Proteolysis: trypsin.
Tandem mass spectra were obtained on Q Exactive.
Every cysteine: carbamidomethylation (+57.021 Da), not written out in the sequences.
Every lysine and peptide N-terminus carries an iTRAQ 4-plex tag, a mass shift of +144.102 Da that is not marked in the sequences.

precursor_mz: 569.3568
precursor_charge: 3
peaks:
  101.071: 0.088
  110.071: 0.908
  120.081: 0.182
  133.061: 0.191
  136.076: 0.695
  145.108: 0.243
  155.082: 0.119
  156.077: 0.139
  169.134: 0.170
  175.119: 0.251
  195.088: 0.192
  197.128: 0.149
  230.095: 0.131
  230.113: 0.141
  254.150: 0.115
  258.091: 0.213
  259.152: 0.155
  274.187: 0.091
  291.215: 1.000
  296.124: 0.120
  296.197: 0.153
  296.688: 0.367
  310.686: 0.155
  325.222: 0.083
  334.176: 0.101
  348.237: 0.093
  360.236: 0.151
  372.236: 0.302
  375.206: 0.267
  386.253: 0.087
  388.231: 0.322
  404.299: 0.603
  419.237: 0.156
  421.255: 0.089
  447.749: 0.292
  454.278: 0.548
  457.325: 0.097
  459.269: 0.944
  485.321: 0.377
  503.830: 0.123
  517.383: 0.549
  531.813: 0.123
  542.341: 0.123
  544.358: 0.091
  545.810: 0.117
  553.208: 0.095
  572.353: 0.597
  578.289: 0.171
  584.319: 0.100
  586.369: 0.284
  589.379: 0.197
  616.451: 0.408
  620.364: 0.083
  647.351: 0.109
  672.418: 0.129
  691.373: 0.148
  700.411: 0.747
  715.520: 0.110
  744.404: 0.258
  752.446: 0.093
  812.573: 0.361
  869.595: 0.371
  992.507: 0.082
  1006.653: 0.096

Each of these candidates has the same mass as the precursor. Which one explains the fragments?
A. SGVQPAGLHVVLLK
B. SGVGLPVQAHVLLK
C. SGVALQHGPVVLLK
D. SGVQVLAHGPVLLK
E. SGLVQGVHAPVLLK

SGVALQHGPVVLLK, labeled C. Ion matches (b and y): 7 for A, 6 for B, 16 for C, 6 for D and 5 for E.

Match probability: 99%
Peak assignments:
- 101.07: Q immonium
- 110.07: H immonium
- 145.11: whole tag
- 155.08: internal GP
- 169.13: internal PV-CO
- 195.09: internal HG
- 197.13: internal PV
- 254.15: internal GPV
- 274.19: y1-NH3+
- 291.22: y1+
- 296.20: internal PVV
- 360.24: a3+
- 388.23: b3+
- 404.30: y2+
- 419.24: b7++
- 447.75: b8++
- 459.27: b4+
- 503.83: y8++
- 517.38: y3+
- 544.36: a5+
- 545.81: b10++
- 572.35: b5+
- 616.45: y4+
- 672.42: a6+
- 700.41: b6+
- 715.52: y5+
- 812.57: y6+
- 869.60: y7+
- 1006.65: y8+